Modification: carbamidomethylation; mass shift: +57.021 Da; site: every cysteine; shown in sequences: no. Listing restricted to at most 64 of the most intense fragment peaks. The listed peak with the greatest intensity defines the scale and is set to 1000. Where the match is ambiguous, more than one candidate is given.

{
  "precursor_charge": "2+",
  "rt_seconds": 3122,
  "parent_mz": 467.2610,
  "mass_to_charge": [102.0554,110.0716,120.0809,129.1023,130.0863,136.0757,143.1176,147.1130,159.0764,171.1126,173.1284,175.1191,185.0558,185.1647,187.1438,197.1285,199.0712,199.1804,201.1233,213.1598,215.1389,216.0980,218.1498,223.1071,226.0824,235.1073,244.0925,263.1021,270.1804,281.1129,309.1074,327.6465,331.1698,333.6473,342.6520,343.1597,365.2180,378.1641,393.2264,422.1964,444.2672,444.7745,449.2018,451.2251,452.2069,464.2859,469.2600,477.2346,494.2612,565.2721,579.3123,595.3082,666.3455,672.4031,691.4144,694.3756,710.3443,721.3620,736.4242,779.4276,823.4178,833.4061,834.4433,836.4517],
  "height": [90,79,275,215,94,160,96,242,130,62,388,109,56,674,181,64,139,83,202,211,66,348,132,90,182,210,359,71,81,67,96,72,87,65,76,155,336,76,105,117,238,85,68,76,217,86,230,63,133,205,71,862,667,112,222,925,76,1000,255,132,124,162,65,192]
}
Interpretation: VIGVGDAFR (confident)
PTMs: none; Elemental formula: C42H68N12O12; Monoisotopic mass: 932.5080 Da; Peptide ends: one end was not made by the enzyme; Residues the ladder does not order: G5-D6, A7-F8
Matched peaks:
- immonium F, 120.08
- y1, 175.12
- a2, 185.16
- b2, 213.16
- GDA internal, 244.09
- b3, 270.18
- VGDA internal, 343.16
- y3, 393.23
- y5, 565.27
- y7, 721.36
- y8, 834.44

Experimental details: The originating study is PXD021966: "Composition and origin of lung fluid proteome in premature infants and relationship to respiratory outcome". The sample analysed here came from Homo sapiens. Recorded for this sample: material: tracheal aspirate; clinical group: intubated premature infant with lung injury. Digested with trypsin. Instrument: Q Exactive; fragmentation: HCD.